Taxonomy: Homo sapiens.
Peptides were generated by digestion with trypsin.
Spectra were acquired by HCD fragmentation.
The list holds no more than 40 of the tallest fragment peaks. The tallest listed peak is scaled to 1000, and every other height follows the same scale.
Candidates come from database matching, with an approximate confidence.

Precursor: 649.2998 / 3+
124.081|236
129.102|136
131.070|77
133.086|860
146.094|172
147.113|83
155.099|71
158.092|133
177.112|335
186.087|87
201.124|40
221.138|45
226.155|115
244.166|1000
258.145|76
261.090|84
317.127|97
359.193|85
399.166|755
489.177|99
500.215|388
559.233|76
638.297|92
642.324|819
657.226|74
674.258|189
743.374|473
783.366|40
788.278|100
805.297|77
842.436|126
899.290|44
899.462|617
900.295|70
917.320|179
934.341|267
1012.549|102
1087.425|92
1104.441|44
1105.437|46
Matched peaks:
| m/z | ion |
|---|---|
| 147.113 | y1 +K |
| 244.166 | y2 +P |
| 359.193 | y3 +D |
| 642.324 | y5 +PW |
| 743.374 | y6 +T |
| 842.436 | y7 +V |
| 899.462 | y8 +G |
| 1012.549 | y9 +I |
| 186.087 | b2 +NA |
| 317.127 | b3 +M |
| 559.233 | b5 +NQ |
| 674.258 | b6 +D |
| 805.297 | b7 +M |
| 934.341 | b8 +E |
| 1104.441 | b10 +IG |
| 129.102 | y1-18 |
| 226.155 | y2-18 |
| 657.226 | b6-17 |
| 788.278 | b7-17 |
| 917.320 | b8-17 |
| 1087.425 | b10-17 |
| 158.092 | a2 |
| 201.124 | int VT |
| 258.145 | int GVT |
| 261.090 | int ME |
| 399.166 | int PWD |
| 489.177 | int MNQD |
| 500.215 | int TPWD |
| 1105.437 | b10 isotope |
Proposed peptide: NAMNQDMEIGVTPWDPK (0.99)
Modifications: none; Chemical formula: C83H128N22O28S2; Mass error: +3.4 ppm; Species: Homo sapiens; Order not shown by the fragments: N1-A2, N4-Q5, P13-W14